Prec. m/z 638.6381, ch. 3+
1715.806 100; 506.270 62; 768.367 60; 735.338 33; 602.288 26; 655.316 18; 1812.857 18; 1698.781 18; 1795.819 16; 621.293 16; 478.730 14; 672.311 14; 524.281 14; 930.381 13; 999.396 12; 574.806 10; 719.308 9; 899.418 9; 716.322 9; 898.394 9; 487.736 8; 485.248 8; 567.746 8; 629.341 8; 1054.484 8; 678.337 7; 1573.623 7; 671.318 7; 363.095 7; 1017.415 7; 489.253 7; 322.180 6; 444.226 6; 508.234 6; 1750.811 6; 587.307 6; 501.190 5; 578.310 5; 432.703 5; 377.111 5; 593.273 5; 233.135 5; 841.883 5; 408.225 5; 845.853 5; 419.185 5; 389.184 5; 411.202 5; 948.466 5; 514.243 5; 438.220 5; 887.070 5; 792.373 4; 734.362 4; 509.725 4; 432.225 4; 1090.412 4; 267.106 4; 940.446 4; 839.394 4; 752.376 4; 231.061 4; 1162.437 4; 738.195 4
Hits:
1. TPPGLQHENTAPADYFR	99%
Bonds covered: 8 of 16 | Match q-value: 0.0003 | Precursor neutral mass: 1912.892 Da
Fragment ions: {"y15": 1715.806, "y6": 768.367, "y16": 1812.857, "y15-NH3": 1698.781, "y16-NH3": 1795.819, "b9-H2O++": 478.730, "b9++": 487.736, "y3": 485.248, "y9": 1054.484, "y5": 671.318, "y7-H2O++": 411.202, "y8": 940.446, "y7": 839.394}

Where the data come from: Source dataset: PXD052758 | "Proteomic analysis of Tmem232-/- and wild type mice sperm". Origin (species): Mus musculus. The sample: material: sperm from caudal epididymis; time: 8 weeks old; multiplexed genotypes: Tmem232 knockout and wild type. Protein digestion was performed with trypsin. Analysis was carried out on timsTOF Pro. Fragment peaks have been charge-reduced to 1+ wherever their charge could be determined.